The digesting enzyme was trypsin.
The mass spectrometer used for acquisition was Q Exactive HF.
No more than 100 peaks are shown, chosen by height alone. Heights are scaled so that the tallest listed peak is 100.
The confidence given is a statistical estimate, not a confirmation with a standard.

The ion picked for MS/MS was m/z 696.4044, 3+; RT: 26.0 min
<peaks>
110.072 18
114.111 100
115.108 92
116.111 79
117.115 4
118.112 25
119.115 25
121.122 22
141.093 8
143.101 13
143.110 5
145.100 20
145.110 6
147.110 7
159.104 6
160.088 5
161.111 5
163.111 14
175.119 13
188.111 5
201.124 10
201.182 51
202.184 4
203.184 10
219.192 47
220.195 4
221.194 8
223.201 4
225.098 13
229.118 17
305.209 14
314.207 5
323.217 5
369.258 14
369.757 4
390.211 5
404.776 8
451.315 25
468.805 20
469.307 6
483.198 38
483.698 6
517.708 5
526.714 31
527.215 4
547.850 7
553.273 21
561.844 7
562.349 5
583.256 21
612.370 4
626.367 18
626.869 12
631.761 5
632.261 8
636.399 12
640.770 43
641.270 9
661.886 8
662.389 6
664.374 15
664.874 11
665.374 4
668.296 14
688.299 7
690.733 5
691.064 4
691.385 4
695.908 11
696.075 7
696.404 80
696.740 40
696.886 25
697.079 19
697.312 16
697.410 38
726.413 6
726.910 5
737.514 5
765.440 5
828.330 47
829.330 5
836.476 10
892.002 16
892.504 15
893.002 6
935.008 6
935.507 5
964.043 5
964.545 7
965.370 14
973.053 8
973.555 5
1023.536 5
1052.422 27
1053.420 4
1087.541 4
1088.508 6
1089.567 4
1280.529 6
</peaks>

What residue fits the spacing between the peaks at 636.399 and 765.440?
That is a gap of 129.041, so it matches glutamate (E) (residue mass 129.043).

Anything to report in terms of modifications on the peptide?
Yes, this peptide carries an iTRAQ 8-plex tag on the N-terminus, an iTRAQ 8-plex tag on K1 and an iTRAQ 8-plex tag on K10.

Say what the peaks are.
y1 at 451.315, y3 at 636.399, y4 at 765.440, y5 at 836.476, b1 at 737.514, b1^2 at 369.258, b2^2 at 404.776, b3^2 at 468.805, b4^2 at 561.844, b5^2 at 626.367, b6^2 at 661.886, b7^2 at 726.413, prec-NH3^3 at 690.733, prec^3 at 696.404, reporter ion at 114.111, reporter ion at 115.108, reporter ion at 116.111, reporter ion at 117.115, reporter ion at 118.112, reporter ion at 119.115, reporter ion at 121.122, b1^2 iso1 at 369.757, b3^2 iso1 at 469.307, b4^2 iso1 at 562.349, b5^2 iso1 at 626.869, b6^2 iso1 at 662.389, prec-NH3^3 iso1 at 691.064, prec^3 iso1 at 696.740, prec^3 iso2 at 697.079, prec^3 iso3 at 697.410, b7^2 iso1 at 726.910

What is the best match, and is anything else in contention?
{"[iTRAQ8plex]-K[iTRAQ8plex]AQWEAEGQK[iTRAQ8plex]": 0.99}

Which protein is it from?
ATP synthase subunit b (C7M84_008626, A0A423T934), residues 152 to 161 (shared; other genes: 2).